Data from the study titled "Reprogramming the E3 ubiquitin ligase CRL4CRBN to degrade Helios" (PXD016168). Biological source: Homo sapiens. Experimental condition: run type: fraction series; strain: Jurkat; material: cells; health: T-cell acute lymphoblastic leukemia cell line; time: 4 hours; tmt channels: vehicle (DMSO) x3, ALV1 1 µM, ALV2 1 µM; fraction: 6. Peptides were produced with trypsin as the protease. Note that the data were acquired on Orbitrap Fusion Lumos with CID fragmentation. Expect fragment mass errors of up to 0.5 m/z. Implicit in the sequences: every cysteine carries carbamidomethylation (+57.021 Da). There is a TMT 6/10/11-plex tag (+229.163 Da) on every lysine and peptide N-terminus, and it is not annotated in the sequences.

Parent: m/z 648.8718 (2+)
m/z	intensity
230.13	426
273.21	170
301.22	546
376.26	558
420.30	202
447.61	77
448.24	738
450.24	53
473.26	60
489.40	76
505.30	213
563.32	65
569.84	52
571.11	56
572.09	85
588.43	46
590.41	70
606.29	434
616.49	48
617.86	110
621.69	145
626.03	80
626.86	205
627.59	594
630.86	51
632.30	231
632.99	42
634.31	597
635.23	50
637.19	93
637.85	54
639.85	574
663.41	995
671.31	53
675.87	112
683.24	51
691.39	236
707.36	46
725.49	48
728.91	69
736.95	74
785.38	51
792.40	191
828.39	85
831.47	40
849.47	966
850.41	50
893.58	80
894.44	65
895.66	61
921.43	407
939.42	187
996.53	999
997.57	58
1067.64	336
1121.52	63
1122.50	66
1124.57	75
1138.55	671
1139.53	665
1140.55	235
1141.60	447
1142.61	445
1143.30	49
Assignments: 996.53 y6+, 663.41 y4+, 849.47 y5+, 448.24 b2+, 634.31 b3+, 639.85 precursor-H2O++, 376.26 y1+, 301.22 b1+, 606.29 y3+ or a3+, 921.43 b6+, 691.39 b4+, 505.30 y2+, 420.30 a2+, 792.40 b5+, 273.21 a1+, 997.57 y6+ isotope, 635.23 b3+ isotope, 850.41 y5+ isotope, 588.43 y3-H2O+, 831.47 y5-H2O+
Putative peptide: AFWGTEK
Confidence in the match: high, 99%
Also possible: nothing close
Mods: only the fixed ones
Molecular formula: C56[13C]8H95N11[15N]2O15
Theoretical neutral mass: 1295.7280 Da
Intensity explained: 55%
Bond coverage: 6 of 6
Protein match: Sterile alpha motif domain-containing protein 9 (SAMD9, Q5K651)
Position in protein: 949-955